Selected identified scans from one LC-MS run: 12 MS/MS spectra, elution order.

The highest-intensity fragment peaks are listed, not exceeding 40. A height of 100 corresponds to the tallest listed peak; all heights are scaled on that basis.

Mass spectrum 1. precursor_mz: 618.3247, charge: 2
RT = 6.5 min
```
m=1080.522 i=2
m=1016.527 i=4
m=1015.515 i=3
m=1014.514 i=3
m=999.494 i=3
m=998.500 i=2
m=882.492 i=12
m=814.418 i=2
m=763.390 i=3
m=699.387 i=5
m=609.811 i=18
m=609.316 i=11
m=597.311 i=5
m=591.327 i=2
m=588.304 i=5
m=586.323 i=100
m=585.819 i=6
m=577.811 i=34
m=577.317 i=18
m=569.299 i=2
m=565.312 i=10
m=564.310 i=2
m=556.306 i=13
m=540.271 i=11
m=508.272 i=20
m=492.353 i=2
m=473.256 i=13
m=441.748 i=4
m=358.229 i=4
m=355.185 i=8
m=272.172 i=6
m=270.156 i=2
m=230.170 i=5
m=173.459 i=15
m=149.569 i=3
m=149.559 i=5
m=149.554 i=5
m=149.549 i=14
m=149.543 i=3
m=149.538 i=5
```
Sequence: [TMT6plex]-QDTSM[Oxidation]RPR
Probability correct: 90%
Precursor mass error: +4.6 ppm
Taxon: Homo sapiens
Peaks accounted for:
```
m=1080.522 i=2 = ?
m=1016.527 i=4 = ?
m=1015.515 i=3 = ?
m=1014.514 i=3 = ?
m=999.494 i=3 = ?
m=998.500 i=2 = ?
m=882.492 i=12 = ?
m=814.418 i=2 = y7-CH4SO
m=763.390 i=3 = y6
m=699.387 i=5 = y6-CH4SO
m=609.811 i=18 = precursor-NH3^2+
m=609.316 i=11 = precursor-H2O^2+
m=597.311 i=5 = ?
m=591.327 i=2 = ?
m=588.304 i=5 = ?
m=586.323 i=100 = precursor-CH4SO^2+
m=585.819 i=6 = ?
m=577.811 i=34 = ?
m=577.317 i=18 = ?
m=569.299 i=2 = ?
m=565.312 i=10 = ?
m=564.310 i=2 = ?
m=556.306 i=13 = ?
m=540.271 i=11 = ?
m=508.272 i=20 = ?
m=492.353 i=2 = ?
m=473.256 i=13 = b2
m=441.748 i=4 = ?
m=358.229 i=4 = b1
m=355.185 i=8 = ?
m=272.172 i=6 = y2
m=270.156 i=2 = ?
m=230.170 i=5 = tag ion
m=173.459 i=15 = ?
m=149.569 i=3 = ?
m=149.559 i=5 = ?
m=149.554 i=5 = ?
m=149.549 i=14 = ?
m=149.543 i=3 = ?
m=149.538 i=5 = ?
```

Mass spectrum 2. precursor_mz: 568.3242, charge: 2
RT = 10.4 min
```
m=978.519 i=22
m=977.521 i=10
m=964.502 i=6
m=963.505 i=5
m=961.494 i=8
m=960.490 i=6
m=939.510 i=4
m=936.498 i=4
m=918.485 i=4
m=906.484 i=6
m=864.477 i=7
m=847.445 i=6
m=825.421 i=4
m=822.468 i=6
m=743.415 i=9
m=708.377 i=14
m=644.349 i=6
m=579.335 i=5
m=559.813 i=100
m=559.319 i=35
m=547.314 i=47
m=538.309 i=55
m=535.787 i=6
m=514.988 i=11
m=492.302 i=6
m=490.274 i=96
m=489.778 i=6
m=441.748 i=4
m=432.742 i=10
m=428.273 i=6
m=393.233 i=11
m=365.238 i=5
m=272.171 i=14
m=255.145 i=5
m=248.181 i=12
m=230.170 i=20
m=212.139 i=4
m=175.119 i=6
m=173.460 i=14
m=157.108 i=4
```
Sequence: [TMT6plex]-YVSERPR
Probability correct: 99%
Precursor mass error: -0.9 ppm
Taxon: Homo sapiens
Peaks accounted for:
```
m=978.519 i=22 = ?
m=977.521 i=10 = ?
m=964.502 i=6 = ?
m=963.505 i=5 = ?
m=961.494 i=8 = ?
m=960.490 i=6 = ?
m=939.510 i=4 = ?
m=936.498 i=4 = ?
m=918.485 i=4 = ?
m=906.484 i=6 = ?
m=864.477 i=7 = b5
m=847.445 i=6 = b5-NH3
m=825.421 i=4 = ?
m=822.468 i=6 = ?
m=743.415 i=9 = y6
m=708.377 i=14 = b4
m=644.349 i=6 = y5
m=579.335 i=5 = b3
m=559.813 i=100 = precursor-NH3^2+
m=559.319 i=35 = precursor-H2O^2+
m=547.314 i=47 = ?
m=538.309 i=55 = ?
m=535.787 i=6 = ?
m=514.988 i=11 = ?
m=492.302 i=6 = b2
m=490.274 i=96 = ?
m=489.778 i=6 = ?
m=441.748 i=4 = ?
m=432.742 i=10 = b5^2+
m=428.273 i=6 = y3
m=393.233 i=11 = b1
m=365.238 i=5 = a1
m=272.171 i=14 = y2
m=255.145 i=5 = y2-NH3
m=248.181 i=12 = ?
m=230.170 i=20 = tag ion
m=212.139 i=4 = ?
m=175.119 i=6 = y1
m=173.460 i=14 = ?
m=157.108 i=4 = y1-H2O
```

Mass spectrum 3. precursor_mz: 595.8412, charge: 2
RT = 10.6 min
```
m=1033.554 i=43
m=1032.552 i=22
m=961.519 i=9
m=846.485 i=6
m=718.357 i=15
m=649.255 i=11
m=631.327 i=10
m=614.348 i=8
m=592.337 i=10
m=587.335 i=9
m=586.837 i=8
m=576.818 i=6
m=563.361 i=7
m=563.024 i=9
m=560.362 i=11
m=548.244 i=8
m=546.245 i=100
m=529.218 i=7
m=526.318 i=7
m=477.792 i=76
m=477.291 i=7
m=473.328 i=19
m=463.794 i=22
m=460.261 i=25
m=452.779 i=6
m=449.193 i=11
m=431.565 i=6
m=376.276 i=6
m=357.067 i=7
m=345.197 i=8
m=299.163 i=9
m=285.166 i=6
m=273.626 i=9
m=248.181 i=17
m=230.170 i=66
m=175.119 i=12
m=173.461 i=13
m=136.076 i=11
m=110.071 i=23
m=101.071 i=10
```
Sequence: [TMT6plex]-DSAQSPK[TMT6plex]
Probability correct: 85%
Precursor mass error: -2.5 ppm
Taxon: Homo sapiens
Peaks accounted for:
```
m=1033.554 i=43 = ?
m=1032.552 i=22 = ?
m=961.519 i=9 = ?
m=846.485 i=6 = y6
m=718.357 i=15 = b5
m=649.255 i=11 = ?
m=631.327 i=10 = b4
m=614.348 i=8 = ?
m=592.337 i=10 = ?
m=587.335 i=9 = precursor-NH3^2+
m=586.837 i=8 = precursor-H2O^2+
m=576.818 i=6 = ?
m=563.361 i=7 = ?
m=563.024 i=9 = ?
m=560.362 i=11 = y3
m=548.244 i=8 = ?
m=546.245 i=100 = ?
m=529.218 i=7 = ?
m=526.318 i=7 = ?
m=477.792 i=76 = ?
m=477.291 i=7 = ?
m=473.328 i=19 = y2
m=463.794 i=22 = ?
m=460.261 i=25 = ?
m=452.779 i=6 = ?
m=449.193 i=11 = ?
m=431.565 i=6 = ?
m=376.276 i=6 = y1
m=357.067 i=7 = ?
m=345.197 i=8 = b1
m=299.163 i=9 = ?
m=285.166 i=6 = ?
m=273.626 i=9 = ?
m=248.181 i=17 = ?
m=230.170 i=66 = tag ion
m=175.119 i=12 = ?
m=173.461 i=13 = ?
m=136.076 i=11 = ?
m=110.071 i=23 = ?
m=101.071 i=10 = Imm-Q
```

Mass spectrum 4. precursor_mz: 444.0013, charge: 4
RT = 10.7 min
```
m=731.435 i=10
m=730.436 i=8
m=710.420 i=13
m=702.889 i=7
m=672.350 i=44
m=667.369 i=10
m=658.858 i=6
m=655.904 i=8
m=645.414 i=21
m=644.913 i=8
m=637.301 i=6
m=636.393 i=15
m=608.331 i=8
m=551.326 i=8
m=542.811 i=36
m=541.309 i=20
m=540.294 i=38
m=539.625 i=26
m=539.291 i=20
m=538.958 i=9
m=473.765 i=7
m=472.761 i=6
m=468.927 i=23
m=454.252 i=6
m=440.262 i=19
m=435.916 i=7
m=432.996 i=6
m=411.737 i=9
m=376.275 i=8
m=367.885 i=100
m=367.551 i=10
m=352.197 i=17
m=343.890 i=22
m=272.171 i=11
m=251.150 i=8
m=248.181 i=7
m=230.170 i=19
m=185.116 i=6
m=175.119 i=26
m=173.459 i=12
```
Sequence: [TMT6plex]-K[TMT6plex]NREDMTAPPR
Probability correct: 99%
Precursor mass error: -0.4 ppm
Taxon: Homo sapiens
Peaks accounted for:
```
m=731.435 i=10 = ?
m=730.436 i=8 = ?
m=710.420 i=13 = ?
m=702.889 i=7 = b8^2+
m=672.350 i=44 = y6
m=667.369 i=10 = b7^2+
m=658.858 i=6 = b7-NH3^2+
m=655.904 i=8 = ?
m=645.414 i=21 = ?
m=644.913 i=8 = ?
m=637.301 i=6 = ?
m=636.393 i=15 = ?
m=608.331 i=8 = b6-NH3^2+
m=551.326 i=8 = b5^2+
m=542.811 i=36 = b5-NH3^2+
m=541.309 i=20 = y5
m=540.294 i=38 = ?
m=539.625 i=26 = ?
m=539.291 i=20 = ?
m=538.958 i=9 = ?
m=473.765 i=7 = ?
m=472.761 i=6 = ?
m=468.927 i=23 = b8^3+
m=454.252 i=6 = ?
m=440.262 i=19 = y4
m=435.916 i=7 = ?
m=432.996 i=6 = ?
m=411.737 i=9 = ?
m=376.275 i=8 = ?
m=367.885 i=100 = b5^3+
m=367.551 i=10 = ?
m=352.197 i=17 = y3-NH3
m=343.890 i=22 = ?
m=272.171 i=11 = y2
m=251.150 i=8 = ?
m=248.181 i=7 = ?
m=230.170 i=19 = tag ion
m=185.116 i=6 = y3^2+
m=175.119 i=26 = y1
m=173.459 i=12 = ?
```

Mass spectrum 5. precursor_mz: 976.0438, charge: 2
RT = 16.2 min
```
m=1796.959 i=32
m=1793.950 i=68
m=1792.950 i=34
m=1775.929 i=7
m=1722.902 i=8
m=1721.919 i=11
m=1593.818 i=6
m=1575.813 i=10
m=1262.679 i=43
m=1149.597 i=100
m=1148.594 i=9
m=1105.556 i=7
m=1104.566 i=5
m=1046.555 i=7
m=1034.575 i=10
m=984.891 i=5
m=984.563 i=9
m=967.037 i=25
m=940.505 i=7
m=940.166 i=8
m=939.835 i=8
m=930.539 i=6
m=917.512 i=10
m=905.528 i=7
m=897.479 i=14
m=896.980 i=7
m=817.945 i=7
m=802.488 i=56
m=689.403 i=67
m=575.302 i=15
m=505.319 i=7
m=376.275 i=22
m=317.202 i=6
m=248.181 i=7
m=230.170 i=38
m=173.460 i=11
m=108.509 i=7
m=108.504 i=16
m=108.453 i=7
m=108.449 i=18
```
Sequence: [TMT6plex]-SAC[Carbamidomethyl]K[TMT6plex]EDIPSEK[TMT6plex]
Probability correct: 99%
Precursor mass error: +1.5 ppm
Taxon: Homo sapiens
Peaks accounted for:
```
m=1796.959 i=32 = ?
m=1793.950 i=68 = ?
m=1792.950 i=34 = ?
m=1775.929 i=7 = ?
m=1722.902 i=8 = ?
m=1721.919 i=11 = ?
m=1593.818 i=6 = ?
m=1575.813 i=10 = b10
m=1262.679 i=43 = b7
m=1149.597 i=100 = b6
m=1148.594 i=9 = ?
m=1105.556 i=7 = ?
m=1104.566 i=5 = ?
m=1046.555 i=7 = y7
m=1034.575 i=10 = b5
m=984.891 i=5 = ?
m=984.563 i=9 = ?
m=967.037 i=25 = precursor-H2O^2+
m=940.505 i=7 = ?
m=940.166 i=8 = ?
m=939.835 i=8 = ?
m=930.539 i=6 = ?
m=917.512 i=10 = y6
m=905.528 i=7 = b4
m=897.479 i=14 = ?
m=896.980 i=7 = ?
m=817.945 i=7 = y10^2+
m=802.488 i=56 = y5
m=689.403 i=67 = y4
m=575.302 i=15 = b6^2+
m=505.319 i=7 = y2
m=376.275 i=22 = y1
m=317.202 i=6 = b1
m=248.181 i=7 = ?
m=230.170 i=38 = tag ion
m=173.460 i=11 = ?
m=108.509 i=7 = ?
m=108.504 i=16 = ?
m=108.453 i=7 = ?
m=108.449 i=18 = ?
```

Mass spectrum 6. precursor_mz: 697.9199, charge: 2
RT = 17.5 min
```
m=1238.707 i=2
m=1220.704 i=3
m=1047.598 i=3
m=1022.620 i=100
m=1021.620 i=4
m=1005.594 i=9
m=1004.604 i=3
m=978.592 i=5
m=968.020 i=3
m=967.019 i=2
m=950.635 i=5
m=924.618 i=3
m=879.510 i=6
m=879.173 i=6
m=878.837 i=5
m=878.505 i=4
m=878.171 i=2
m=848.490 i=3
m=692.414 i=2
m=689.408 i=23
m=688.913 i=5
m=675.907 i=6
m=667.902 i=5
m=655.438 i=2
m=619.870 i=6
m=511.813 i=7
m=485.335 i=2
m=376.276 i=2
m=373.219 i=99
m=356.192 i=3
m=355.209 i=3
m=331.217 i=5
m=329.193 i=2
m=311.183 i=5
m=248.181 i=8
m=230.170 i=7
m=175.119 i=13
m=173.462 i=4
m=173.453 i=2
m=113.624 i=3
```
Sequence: [TMT6plex]-TPLRPLDPTR
Probability correct: 90%
Precursor mass error: +0.6 ppm
Taxon: Homo sapiens
Peaks accounted for:
```
m=1238.707 i=2 = ?
m=1220.704 i=3 = ?
m=1047.598 i=3 = y9-NH3
m=1022.620 i=100 = b7
m=1021.620 i=4 = ?
m=1005.594 i=9 = b7-NH3
m=1004.604 i=3 = b7-H2O
m=978.592 i=5 = ?
m=968.020 i=3 = ?
m=967.019 i=2 = ?
m=950.635 i=5 = ?
m=924.618 i=3 = ?
m=879.510 i=6 = ?
m=879.173 i=6 = ?
m=878.837 i=5 = ?
m=878.505 i=4 = ?
m=878.171 i=2 = ?
m=848.490 i=3 = ?
m=692.414 i=2 = ?
m=689.408 i=23 = precursor-NH3^2+
m=688.913 i=5 = precursor-H2O^2+
m=675.907 i=6 = ?
m=667.902 i=5 = ?
m=655.438 i=2 = ?
m=619.870 i=6 = ?
m=511.813 i=7 = b7^2+
m=485.335 i=2 = ?
m=376.276 i=2 = ?
m=373.219 i=99 = y3
m=356.192 i=3 = y3-NH3
m=355.209 i=3 = y3-H2O
m=331.217 i=5 = b1
m=329.193 i=2 = ?
m=311.183 i=5 = ?
m=248.181 i=8 = ?
m=230.170 i=7 = tag ion
m=175.119 i=13 = y1
m=173.462 i=4 = ?
m=173.453 i=2 = ?
m=113.624 i=3 = ?
```

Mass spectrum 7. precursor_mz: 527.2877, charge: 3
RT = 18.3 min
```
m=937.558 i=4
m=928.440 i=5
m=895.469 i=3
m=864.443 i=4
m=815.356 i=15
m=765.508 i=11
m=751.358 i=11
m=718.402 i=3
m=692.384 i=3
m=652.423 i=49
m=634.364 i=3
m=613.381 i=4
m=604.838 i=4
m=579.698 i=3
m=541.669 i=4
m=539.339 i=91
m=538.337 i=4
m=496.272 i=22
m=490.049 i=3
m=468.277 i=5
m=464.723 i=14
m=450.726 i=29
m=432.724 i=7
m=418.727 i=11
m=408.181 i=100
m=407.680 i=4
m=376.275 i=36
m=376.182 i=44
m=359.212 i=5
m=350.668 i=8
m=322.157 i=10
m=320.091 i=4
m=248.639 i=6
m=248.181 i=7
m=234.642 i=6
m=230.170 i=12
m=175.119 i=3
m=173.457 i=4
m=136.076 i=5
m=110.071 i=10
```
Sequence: [TMT6plex]-EHM[Oxidation]GDILYK[TMT6plex]
Probability correct: 99%
Precursor mass error: -4.4 ppm
Taxon: Homo sapiens
Peaks accounted for:
```
m=937.558 i=4 = y6
m=928.440 i=5 = b6
m=895.469 i=3 = ?
m=864.443 i=4 = b6-CH4SO
m=815.356 i=15 = b5
m=765.508 i=11 = y4
m=751.358 i=11 = b5-CH4SO
m=718.402 i=3 = ?
m=692.384 i=3 = ?
m=652.423 i=49 = y3
m=634.364 i=3 = ?
m=613.381 i=4 = ?
m=604.838 i=4 = ?
m=579.698 i=3 = ?
m=541.669 i=4 = ?
m=539.339 i=91 = y2
m=538.337 i=4 = ?
m=496.272 i=22 = b2
m=490.049 i=3 = ?
m=468.277 i=5 = a2
m=464.723 i=14 = b6^2+
m=450.726 i=29 = ?
m=432.724 i=7 = ?
m=418.727 i=11 = ?
m=408.181 i=100 = b5^2+
m=407.680 i=4 = ?
m=376.275 i=36 = y1
m=376.182 i=44 = ?
m=359.212 i=5 = b1
m=350.668 i=8 = b4^2+
m=322.157 i=10 = b3^2+
m=320.091 i=4 = int. M[Oxidation]GD
m=248.639 i=6 = b2^2+
m=248.181 i=7 = ?
m=234.642 i=6 = ?
m=230.170 i=12 = tag ion
m=175.119 i=3 = ?
m=173.457 i=4 = ?
m=136.076 i=5 = Imm-Y
m=110.071 i=10 = Imm-H
```

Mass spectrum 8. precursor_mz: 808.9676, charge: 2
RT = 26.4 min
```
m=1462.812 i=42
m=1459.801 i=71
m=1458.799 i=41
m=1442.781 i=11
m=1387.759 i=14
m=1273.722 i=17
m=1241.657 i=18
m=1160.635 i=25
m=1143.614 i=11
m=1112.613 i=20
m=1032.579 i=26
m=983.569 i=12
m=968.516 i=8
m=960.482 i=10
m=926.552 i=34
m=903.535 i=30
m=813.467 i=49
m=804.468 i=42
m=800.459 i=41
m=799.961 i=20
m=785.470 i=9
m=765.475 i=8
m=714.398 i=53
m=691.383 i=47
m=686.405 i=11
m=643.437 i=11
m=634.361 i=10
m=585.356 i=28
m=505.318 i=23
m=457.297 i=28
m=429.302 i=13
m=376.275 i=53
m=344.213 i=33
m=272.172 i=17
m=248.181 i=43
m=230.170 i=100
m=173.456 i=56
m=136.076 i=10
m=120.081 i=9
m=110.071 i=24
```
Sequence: [TMT6plex]-NLQEVLGEEK[TMT6plex]
Probability correct: 99%
Precursor mass error: +1.2 ppm
Taxon: Homo sapiens
Peaks accounted for:
```
m=1462.812 i=42 = ?
m=1459.801 i=71 = ?
m=1458.799 i=41 = ?
m=1442.781 i=11 = ?
m=1387.759 i=14 = ?
m=1273.722 i=17 = y9
m=1241.657 i=18 = b9
m=1160.635 i=25 = y8
m=1143.614 i=11 = y8-NH3
m=1112.613 i=20 = b8
m=1032.579 i=26 = y7
m=983.569 i=12 = b7
m=968.516 i=8 = ?
m=960.482 i=10 = ?
m=926.552 i=34 = b6
m=903.535 i=30 = y6
m=813.467 i=49 = b5
m=804.468 i=42 = y5
m=800.459 i=41 = precursor-NH3^2+
m=799.961 i=20 = precursor-H2O^2+
m=785.470 i=9 = a5
m=765.475 i=8 = ?
m=714.398 i=53 = b4
m=691.383 i=47 = y4
m=686.405 i=11 = a4
m=643.437 i=11 = ?
m=634.361 i=10 = y3
m=585.356 i=28 = b3
m=505.318 i=23 = y2
m=457.297 i=28 = b2
m=429.302 i=13 = a2
m=376.275 i=53 = y1
m=344.213 i=33 = b1
m=272.172 i=17 = ?
m=248.181 i=43 = ?
m=230.170 i=100 = tag ion
m=173.456 i=56 = ?
m=136.076 i=10 = ?
m=120.081 i=9 = ?
m=110.071 i=24 = ?
```

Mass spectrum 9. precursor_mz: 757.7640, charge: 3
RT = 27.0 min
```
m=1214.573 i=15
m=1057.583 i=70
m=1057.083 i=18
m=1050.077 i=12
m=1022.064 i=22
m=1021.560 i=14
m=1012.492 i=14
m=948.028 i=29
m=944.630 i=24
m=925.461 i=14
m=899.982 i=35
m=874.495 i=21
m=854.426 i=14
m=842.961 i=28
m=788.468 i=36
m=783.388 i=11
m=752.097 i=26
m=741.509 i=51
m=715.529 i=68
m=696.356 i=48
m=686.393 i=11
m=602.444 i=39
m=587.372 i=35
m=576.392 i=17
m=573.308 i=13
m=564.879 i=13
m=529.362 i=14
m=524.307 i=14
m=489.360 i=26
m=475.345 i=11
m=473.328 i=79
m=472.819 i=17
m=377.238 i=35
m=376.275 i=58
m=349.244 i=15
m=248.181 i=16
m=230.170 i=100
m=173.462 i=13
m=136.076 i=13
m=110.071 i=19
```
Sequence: [TMT6plex]-FFGDSAASMAIK[TMT6plex]NPK[TMT6plex]
Probability correct: 99%
Precursor mass error: +0.0 ppm
Taxon: Homo sapiens
Peaks accounted for:
```
m=1214.573 i=15 = b10
m=1057.583 i=70 = ?
m=1057.083 i=18 = ?
m=1050.077 i=12 = ?
m=1022.064 i=22 = ?
m=1021.560 i=14 = ?
m=1012.492 i=14 = b8
m=948.028 i=29 = y14^2+
m=944.630 i=24 = y4
m=925.461 i=14 = b7
m=899.982 i=35 = b13^2+
m=874.495 i=21 = y13^2+
m=854.426 i=14 = b6
m=842.961 i=28 = b12^2+
m=788.468 i=36 = y11^2+
m=783.388 i=11 = b5
m=752.097 i=26 = ?
m=741.509 i=51 = ?
m=715.529 i=68 = ?
m=696.356 i=48 = b4
m=686.393 i=11 = ?
m=602.444 i=39 = ?
m=587.372 i=35 = y3
m=576.392 i=17 = ?
m=573.308 i=13 = ?
m=564.879 i=13 = y6^2+
m=529.362 i=14 = y5^2+
m=524.307 i=14 = b2
m=489.360 i=26 = ?
m=475.345 i=11 = ?
m=473.328 i=79 = y2
m=472.819 i=17 = y4^2+
m=377.238 i=35 = b1
m=376.275 i=58 = y1
m=349.244 i=15 = a1
m=248.181 i=16 = ?
m=230.170 i=100 = tag ion
m=173.462 i=13 = ?
m=136.076 i=13 = ?
m=110.071 i=19 = ?
```

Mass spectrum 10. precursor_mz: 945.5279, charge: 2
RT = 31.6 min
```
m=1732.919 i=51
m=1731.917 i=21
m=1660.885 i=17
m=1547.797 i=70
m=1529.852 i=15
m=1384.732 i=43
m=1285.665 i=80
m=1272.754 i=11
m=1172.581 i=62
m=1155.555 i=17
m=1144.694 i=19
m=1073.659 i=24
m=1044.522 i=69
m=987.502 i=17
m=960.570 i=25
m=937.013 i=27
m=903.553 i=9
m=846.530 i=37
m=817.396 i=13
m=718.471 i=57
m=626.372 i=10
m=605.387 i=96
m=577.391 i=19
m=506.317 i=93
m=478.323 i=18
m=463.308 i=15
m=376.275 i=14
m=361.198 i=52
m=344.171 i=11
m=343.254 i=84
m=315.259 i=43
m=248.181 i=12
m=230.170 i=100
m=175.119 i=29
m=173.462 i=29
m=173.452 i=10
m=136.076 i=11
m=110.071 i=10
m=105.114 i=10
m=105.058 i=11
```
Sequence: [TMT6plex]-LYVLQGGLAQQEWR
Probability correct: 99%
Precursor mass error: +2.7 ppm
Taxon: Homo sapiens
Peaks accounted for:
```
m=1732.919 i=51 = ?
m=1731.917 i=21 = ?
m=1660.885 i=17 = ?
m=1547.797 i=70 = y13
m=1529.852 i=15 = b12
m=1384.732 i=43 = y12
m=1285.665 i=80 = y11
m=1272.754 i=11 = b10
m=1172.581 i=62 = y10
m=1155.555 i=17 = y10-NH3
m=1144.694 i=19 = b9
m=1073.659 i=24 = b8
m=1044.522 i=69 = y9
m=987.502 i=17 = y8
m=960.570 i=25 = b7
m=937.013 i=27 = precursor-NH3^2+
m=903.553 i=9 = b6
m=846.530 i=37 = b5
m=817.396 i=13 = y6
m=718.471 i=57 = b4
m=626.372 i=10 = ?
m=605.387 i=96 = b3
m=577.391 i=19 = a3
m=506.317 i=93 = b2
m=478.323 i=18 = a2
m=463.308 i=15 = ?
m=376.275 i=14 = ?
m=361.198 i=52 = y2
m=344.171 i=11 = y2-NH3
m=343.254 i=84 = b1
m=315.259 i=43 = a1
m=248.181 i=12 = ?
m=230.170 i=100 = tag ion
m=175.119 i=29 = y1
m=173.462 i=29 = ?
m=173.452 i=10 = ?
m=136.076 i=11 = Imm-Y
m=110.071 i=10 = ?
m=105.114 i=10 = ?
m=105.058 i=11 = ?
```

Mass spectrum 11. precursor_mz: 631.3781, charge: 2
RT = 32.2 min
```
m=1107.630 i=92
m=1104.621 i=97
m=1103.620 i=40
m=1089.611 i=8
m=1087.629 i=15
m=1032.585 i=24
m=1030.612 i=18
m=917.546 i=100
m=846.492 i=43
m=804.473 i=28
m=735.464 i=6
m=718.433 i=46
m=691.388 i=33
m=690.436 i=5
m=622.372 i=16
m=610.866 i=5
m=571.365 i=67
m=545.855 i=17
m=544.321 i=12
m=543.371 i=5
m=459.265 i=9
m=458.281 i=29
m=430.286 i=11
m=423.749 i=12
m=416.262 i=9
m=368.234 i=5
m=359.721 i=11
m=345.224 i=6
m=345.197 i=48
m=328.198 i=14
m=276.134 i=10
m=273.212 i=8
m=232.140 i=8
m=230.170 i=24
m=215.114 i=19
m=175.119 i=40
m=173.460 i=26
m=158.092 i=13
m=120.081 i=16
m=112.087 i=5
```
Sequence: [TMT6plex]-DLLFQALGR
Probability correct: 99%
Precursor mass error: +1.8 ppm
Taxon: Homo sapiens
Peaks accounted for:
```
m=1107.630 i=92 = ?
m=1104.621 i=97 = ?
m=1103.620 i=40 = ?
m=1089.611 i=8 = ?
m=1087.629 i=15 = b8
m=1032.585 i=24 = ?
m=1030.612 i=18 = b7
m=917.546 i=100 = ?
m=846.492 i=43 = b5
m=804.473 i=28 = y7
m=735.464 i=6 = ?
m=718.433 i=46 = b4
m=691.388 i=33 = y6
m=690.436 i=5 = a4
m=622.372 i=16 = precursor-H2O^2+
m=610.866 i=5 = ?
m=571.365 i=67 = b3
m=545.855 i=17 = ?
m=544.321 i=12 = y5
m=543.371 i=5 = a3
m=459.265 i=9 = ?
m=458.281 i=29 = b2
m=430.286 i=11 = a2
m=423.749 i=12 = ?
m=416.262 i=9 = y4
m=368.234 i=5 = ?
m=359.721 i=11 = ?
m=345.224 i=6 = y3
m=345.197 i=48 = b1
m=328.198 i=14 = y3-NH3
m=276.134 i=10 = int. FQ
m=273.212 i=8 = ?
m=232.140 i=8 = y2
m=230.170 i=24 = tag ion
m=215.114 i=19 = y2-NH3
m=175.119 i=40 = y1
m=173.460 i=26 = ?
m=158.092 i=13 = y1-NH3
m=120.081 i=16 = Imm-F
m=112.087 i=5 = Imm-R-NH3
```

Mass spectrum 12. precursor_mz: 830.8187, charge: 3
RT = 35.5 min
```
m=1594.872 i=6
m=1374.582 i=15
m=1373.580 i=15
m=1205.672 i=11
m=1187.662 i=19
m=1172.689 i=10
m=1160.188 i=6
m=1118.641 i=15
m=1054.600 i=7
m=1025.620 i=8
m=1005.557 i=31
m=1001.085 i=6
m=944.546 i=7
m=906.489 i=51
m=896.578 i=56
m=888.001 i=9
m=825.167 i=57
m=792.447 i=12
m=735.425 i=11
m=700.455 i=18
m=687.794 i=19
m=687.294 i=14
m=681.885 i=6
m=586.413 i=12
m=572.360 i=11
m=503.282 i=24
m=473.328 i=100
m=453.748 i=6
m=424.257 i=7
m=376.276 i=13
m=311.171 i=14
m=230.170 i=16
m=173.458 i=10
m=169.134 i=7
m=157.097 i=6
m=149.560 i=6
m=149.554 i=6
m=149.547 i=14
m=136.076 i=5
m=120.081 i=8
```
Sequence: [TMT6plex]-IAASYGNVISIFEPVNLPK[TMT6plex]
Probability correct: 99%
Precursor mass error: +1.7 ppm
Taxon: Homo sapiens
Peaks accounted for:
```
m=1594.872 i=6 = b13
m=1374.582 i=15 = ?
m=1373.580 i=15 = ?
m=1205.672 i=11 = b10
m=1187.662 i=19 = b10-H2O
m=1172.689 i=10 = y8
m=1160.188 i=6 = ?
m=1118.641 i=15 = b9
m=1054.600 i=7 = ?
m=1025.620 i=8 = y7
m=1005.557 i=31 = b8
m=1001.085 i=6 = ?
m=944.546 i=7 = ?
m=906.489 i=51 = b7
m=896.578 i=56 = y6
m=888.001 i=9 = ?
m=825.167 i=57 = ?
m=792.447 i=12 = b6
m=735.425 i=11 = b5
m=700.455 i=18 = y4
m=687.794 i=19 = ?
m=687.294 i=14 = ?
m=681.885 i=6 = ?
m=586.413 i=12 = y3
m=572.360 i=11 = b4
m=503.282 i=24 = ?
m=473.328 i=100 = y2
m=453.748 i=6 = ?
m=424.257 i=7 = int. PVNL
m=376.276 i=13 = y1
m=311.171 i=14 = int. PVN
m=230.170 i=16 = tag ion
m=173.458 i=10 = ?
m=169.134 i=7 = ?
m=157.097 i=6 = ?
m=149.560 i=6 = ?
m=149.554 i=6 = ?
m=149.547 i=14 = ?
m=136.076 i=5 = Imm-Y
m=120.081 i=8 = Imm-F
```

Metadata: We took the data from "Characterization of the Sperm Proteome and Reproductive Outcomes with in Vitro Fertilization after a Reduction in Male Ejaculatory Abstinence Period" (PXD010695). Biological source: Homo sapiens. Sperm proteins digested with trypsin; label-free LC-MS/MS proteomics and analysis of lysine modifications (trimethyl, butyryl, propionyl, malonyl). The enzyme used for digestion was trypsin. Fragmentation was carried out by HCD, with Orbitrap Fusion as the instrument.